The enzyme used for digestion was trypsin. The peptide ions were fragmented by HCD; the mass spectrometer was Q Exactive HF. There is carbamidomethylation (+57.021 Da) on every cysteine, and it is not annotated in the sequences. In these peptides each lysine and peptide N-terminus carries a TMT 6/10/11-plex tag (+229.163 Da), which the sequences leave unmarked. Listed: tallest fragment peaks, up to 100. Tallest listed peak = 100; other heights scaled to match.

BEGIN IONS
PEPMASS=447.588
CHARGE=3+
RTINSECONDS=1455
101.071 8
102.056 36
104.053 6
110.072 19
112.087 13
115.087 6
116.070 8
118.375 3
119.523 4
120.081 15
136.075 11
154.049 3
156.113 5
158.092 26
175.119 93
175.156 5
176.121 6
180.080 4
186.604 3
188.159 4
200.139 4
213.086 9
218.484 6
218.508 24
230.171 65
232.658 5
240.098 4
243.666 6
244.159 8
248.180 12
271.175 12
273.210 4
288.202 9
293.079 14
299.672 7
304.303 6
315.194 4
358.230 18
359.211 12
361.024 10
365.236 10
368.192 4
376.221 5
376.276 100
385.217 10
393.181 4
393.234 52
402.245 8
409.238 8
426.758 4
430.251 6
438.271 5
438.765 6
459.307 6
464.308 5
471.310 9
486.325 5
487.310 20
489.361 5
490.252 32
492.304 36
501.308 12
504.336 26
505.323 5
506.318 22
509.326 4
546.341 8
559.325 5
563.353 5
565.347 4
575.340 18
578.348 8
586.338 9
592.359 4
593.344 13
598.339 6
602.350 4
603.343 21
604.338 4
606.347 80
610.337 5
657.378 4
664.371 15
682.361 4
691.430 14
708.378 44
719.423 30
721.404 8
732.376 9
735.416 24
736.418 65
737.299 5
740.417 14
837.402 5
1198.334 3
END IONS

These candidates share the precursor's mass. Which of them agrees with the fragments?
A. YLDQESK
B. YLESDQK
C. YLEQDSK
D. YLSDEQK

D (YLSDEQK). Count the b and y ions that match: 4 for A, 4 for B, 3 for C and 6 for D.

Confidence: secure, 98%
Peak annotations: 101.07: immonium Q | 102.06: immonium E | 136.08: immonium Y | 230.17: tag ion | 244.16: y2-NH3^2+ | 365.24: a1 | 376.28: y1 | 393.23: b1 | 486.33: y2-H2O | 487.31: y2-NH3 | 504.34: y2 | 506.32: b2 | 575.34: b3-H2O | 593.34: b3 | 708.38: b4